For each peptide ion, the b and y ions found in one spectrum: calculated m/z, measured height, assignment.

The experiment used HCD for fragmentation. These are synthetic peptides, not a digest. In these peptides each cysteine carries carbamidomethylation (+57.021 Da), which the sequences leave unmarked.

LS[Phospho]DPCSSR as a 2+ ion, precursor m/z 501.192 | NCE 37
[175.119,0.05] <y1>
[262.151,0.02] <y2>
[281.090,0.01] <b2>
[303.637,0.21] <y5++>
[349.183,0.06] <y3>
[509.214,0.10] <y4>
[606.266,1.00] <y5>
[721.293,0.03] <y6>

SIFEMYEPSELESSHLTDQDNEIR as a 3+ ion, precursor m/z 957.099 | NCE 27
[175.119,0.04] <y1>
[201.123,0.15] <b2>
[288.203,0.02] <y2>
[348.192,0.10] <b3>
[477.234,0.16] <b4>
[531.289,0.05] <y4>
[608.275,0.05] <b5>
[646.315,0.01] <y5>
[707.831,0.02] <y12++>
[771.338,0.02] <b6>
[772.353,0.02] <y13++>
[774.374,0.07] <y6>
[828.895,0.03] <y14++>
[889.401,0.03] <y7>
[893.416,0.03] <y15++>
[900.381,0.03] <b7>
[985.458,1.00] <y17++>
[990.449,0.08] <y8>
[1049.980,0.28] <y18++>
[1103.533,0.05] <y9>
[1131.511,0.54] <y19++>
[1197.032,0.31] <y20++>
[1240.592,0.04] <y10>
[1261.553,0.12] <y21++>
[1326.592,0.02] <b11>
[1327.624,0.03] <y11>
[1335.087,0.13] <y22++>
[1414.656,0.06] <y12>
[1543.698,0.02] <y13>

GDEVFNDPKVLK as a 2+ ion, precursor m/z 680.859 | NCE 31
[147.113,0.26] <y1>
[173.056,0.42] <b2>
[260.197,0.18] <y2>
[302.098,1.00] <b3>
[359.265,0.09] <y3>
[401.167,0.28] <b4>
[480.779,0.14] <y8++>
[487.360,0.02] <y4>
[530.313,0.15] <y9++>
[548.235,0.06] <b5>
[584.413,0.77] <y5>
[594.835,0.09] <y10++>
[652.348,0.04] <y11++>
[699.440,0.11] <y6>
[777.305,0.05] <b7>
[813.483,0.37] <y7>
[960.551,0.87] <y8>
[1059.620,0.15] <y9>
[1101.521,0.09] <b10>
[1188.662,0.03] <y10>
[1214.605,0.06] <b11>

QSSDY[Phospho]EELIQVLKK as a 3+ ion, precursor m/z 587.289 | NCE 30
[147.113,0.52] <y1>
[216.098,0.08] <b2>
[275.208,0.25] <y2>
[308.213,0.09] <y5++>
[364.755,0.33] <y6++>
[388.292,0.30] <y3>
[487.360,0.35] <y4>
[615.419,1.00] <y5>
[671.855,0.33] <y10++>
[728.503,0.72] <y6>
[729.368,0.49] <y11++>
[772.884,0.44] <y12++>
[816.400,0.13] <y13++>
[841.587,0.14] <y7>
[919.272,0.10] <b7>
[970.630,0.12] <y8>

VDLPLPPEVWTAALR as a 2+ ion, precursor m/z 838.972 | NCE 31
[175.119,0.03] <y1>
[215.103,0.04] <b2>
[328.187,0.03] <b3>
[425.239,0.12] <b4>
[430.277,0.02] <y4>
[521.788,0.09] <y9++>
[531.325,0.02] <y5>
[538.324,0.03] <b5>
[570.314,1.00] <y10++>
[675.382,0.01] <y12++>
[717.404,0.04] <y6>
[731.924,0.01] <y13++>
[816.473,0.04] <y7>
[945.515,0.02] <y8>
[1042.568,0.12] <y9>
[1139.621,0.75] <y10>
[1252.705,0.05] <y11>
[1349.758,0.13] <y12>